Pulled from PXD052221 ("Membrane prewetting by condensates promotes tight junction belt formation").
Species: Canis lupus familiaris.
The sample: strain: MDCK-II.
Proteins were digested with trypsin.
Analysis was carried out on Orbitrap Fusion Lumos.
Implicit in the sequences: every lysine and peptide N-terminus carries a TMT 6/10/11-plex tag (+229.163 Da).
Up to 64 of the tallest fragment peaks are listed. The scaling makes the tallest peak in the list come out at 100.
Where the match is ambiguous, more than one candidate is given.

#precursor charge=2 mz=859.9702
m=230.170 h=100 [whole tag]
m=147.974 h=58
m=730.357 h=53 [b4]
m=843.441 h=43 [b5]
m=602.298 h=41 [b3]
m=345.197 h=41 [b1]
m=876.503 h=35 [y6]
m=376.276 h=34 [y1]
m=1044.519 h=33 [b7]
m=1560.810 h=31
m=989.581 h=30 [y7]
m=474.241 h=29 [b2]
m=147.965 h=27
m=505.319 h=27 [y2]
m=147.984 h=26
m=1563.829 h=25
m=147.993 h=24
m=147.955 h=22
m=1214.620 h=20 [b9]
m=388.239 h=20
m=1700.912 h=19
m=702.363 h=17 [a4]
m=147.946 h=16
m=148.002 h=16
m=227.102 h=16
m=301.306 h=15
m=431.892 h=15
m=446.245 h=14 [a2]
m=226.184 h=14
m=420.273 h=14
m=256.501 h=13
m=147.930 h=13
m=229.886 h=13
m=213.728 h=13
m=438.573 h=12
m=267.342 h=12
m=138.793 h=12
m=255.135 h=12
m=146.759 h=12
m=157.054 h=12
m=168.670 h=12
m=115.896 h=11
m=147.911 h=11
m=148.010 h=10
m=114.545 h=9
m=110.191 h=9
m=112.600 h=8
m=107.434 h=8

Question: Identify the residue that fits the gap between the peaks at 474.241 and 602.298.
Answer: Gap: 128.057 | Match: glutamine (Q) | Residue mass: 128.059

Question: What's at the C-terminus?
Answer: Lysine, K.

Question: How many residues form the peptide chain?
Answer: 11 residues long.

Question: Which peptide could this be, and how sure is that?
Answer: DEQQISNAVEK (prob. 99%)

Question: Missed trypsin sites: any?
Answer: No.

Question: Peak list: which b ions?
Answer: b1, b2, b3, b4, b5, b7 and b9.